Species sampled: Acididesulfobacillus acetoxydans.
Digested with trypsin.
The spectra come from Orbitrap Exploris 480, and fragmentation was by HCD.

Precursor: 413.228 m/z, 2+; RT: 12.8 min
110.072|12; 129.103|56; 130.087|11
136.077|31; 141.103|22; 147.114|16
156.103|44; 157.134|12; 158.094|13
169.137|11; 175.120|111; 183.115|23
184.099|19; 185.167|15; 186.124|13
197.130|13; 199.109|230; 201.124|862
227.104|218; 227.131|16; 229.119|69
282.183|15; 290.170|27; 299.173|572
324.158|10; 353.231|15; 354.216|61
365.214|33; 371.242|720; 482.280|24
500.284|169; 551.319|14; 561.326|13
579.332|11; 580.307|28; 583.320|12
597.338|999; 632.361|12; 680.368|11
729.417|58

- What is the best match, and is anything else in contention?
  DIPEPVR - 99%

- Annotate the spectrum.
  175.120 → y1 +R
371.242 → y3 +PV
500.284 → y4 +E
597.338 → y5 +P
299.173 → y5++
229.119 → b2 +DI
158.094 → y1-NH3
353.231 → y3-H2O
354.216 → y3-NH3
579.332 → y5-H2O
580.307 → y5-NH3
290.170 → y5-H2O++
201.124 → a2
197.130 → PV internal
199.109 → PE-CO internal
227.104 → PE internal
324.158 → PEP internal